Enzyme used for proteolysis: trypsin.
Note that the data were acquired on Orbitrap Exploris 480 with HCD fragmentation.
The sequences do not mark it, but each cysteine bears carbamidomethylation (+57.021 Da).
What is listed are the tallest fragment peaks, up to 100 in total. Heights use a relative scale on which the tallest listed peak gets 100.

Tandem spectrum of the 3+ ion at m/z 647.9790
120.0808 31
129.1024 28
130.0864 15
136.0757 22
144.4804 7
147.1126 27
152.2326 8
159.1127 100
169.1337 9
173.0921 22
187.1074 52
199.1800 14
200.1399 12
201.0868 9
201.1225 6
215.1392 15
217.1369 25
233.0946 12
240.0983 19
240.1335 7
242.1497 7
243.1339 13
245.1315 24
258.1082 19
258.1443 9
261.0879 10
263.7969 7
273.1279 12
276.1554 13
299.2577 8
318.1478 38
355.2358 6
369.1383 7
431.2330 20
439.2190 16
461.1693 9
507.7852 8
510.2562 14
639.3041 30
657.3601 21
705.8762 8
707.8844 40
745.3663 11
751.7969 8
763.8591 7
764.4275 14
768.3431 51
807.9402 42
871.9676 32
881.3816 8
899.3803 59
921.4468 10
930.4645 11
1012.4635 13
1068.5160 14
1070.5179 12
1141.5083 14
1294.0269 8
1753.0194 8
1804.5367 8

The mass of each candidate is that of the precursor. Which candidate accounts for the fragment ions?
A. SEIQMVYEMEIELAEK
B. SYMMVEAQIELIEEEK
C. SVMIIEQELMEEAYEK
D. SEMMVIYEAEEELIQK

It's C: SVMIIEQELMEEAYEK. Count of matched b and y ions: 2 for A, 2 for B, 13 for C and 1 for D.

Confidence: 99%
Assigned peaks: 147.11 is y1 | 276.16 is y2 | 439.22 is y3 | 510.26 is y4 | 639.30 is y5 | 768.34 is y6 | 899.38 is y7 | 1012.46 is y8 | 1141.51 is y9 | 187.11 is b2 | 318.15 is b3 | 431.23 is b4 | 930.46 is b8 | 129.10 is y1-H2O | 130.09 is y1-NH3 | 258.14 is y2-H2O | 159.11 is a2 | 173.09 is int(EA-CO) | 201.09 is int(EA) | 215.14 is int(IE-CO) | 217.14 is int(MI-CO) | 233.09 is int(ME-CO) | 240.10 is int(EQ-H2O) | 243.13 is int(IE) | 245.13 is int(MI) | 258.11 is int(EQ) | 261.09 is int(ME) | 461.17 is int(MEEA) | 136.08 is imm Y